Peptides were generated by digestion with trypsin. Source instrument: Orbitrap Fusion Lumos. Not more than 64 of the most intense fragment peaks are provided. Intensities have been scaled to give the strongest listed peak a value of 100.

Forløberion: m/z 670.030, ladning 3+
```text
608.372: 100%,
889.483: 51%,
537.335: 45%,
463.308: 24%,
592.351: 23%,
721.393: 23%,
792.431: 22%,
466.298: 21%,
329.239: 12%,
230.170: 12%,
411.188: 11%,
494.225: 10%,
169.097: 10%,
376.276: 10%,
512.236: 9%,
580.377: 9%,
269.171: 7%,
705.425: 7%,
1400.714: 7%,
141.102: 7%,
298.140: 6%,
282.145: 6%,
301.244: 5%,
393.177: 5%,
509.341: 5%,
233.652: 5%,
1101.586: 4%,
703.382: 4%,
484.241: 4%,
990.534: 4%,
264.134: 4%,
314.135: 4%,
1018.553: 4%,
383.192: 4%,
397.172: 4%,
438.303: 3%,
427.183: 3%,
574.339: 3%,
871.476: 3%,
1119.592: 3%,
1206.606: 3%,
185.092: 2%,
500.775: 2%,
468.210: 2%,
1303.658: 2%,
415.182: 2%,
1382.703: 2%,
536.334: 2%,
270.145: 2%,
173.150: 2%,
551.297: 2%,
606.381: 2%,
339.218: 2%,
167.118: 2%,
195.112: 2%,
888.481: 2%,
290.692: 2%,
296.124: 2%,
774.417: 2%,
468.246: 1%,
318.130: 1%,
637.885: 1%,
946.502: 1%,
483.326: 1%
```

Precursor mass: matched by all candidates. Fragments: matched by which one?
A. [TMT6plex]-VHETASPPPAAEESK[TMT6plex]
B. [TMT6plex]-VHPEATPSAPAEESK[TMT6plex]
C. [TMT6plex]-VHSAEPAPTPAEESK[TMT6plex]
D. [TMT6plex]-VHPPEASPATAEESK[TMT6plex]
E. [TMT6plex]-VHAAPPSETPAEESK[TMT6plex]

Candidate E. b and y ion matches: 8 for A, 10 for B, 12 for C, 8 for D and 19 for E.

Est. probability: 0.99
Ions assigned: 376.276 y1; 463.308 y2; 592.351 y3; 721.393 y4; 792.431 y5; 889.483 y6; 990.534 y7; 1206.606 y9; 1303.658 y10; 1400.714 y11; 329.239 b1; 466.298 b2; 233.652 b2++; 537.335 b3; 269.171 b3++; 608.372 b4; 705.425 b5; 1018.553 b8; 1119.592 b9; 574.339 y3-H2O; 703.382 y4-H2O; 774.417 y5-H2O; 871.476 y6-H2O; 1382.703 y11-H2O; 500.775 b8-H2O++; 1101.586 b9-H2O; 551.297 b9-H2O++; 301.244 a1; 438.303 a2; 509.341 a3; 580.377 a4; 141.102 int(AP-CO); 167.118 int(PP-CO); 169.097 int(AP); 185.092 int(PS); 195.112 int(PP); 264.134 int(PPS-H2O); 270.145 int(TPA); 282.145 int(PPS); 296.124 int(PSE-H2O); 298.140 int(PAE); 314.135 int(PSE); 318.130 int(SET); 411.188 int(PPSE); 415.182 int(PSET); 427.183 int(PAEE); 512.236 int(PPSET); 230.170 tag ion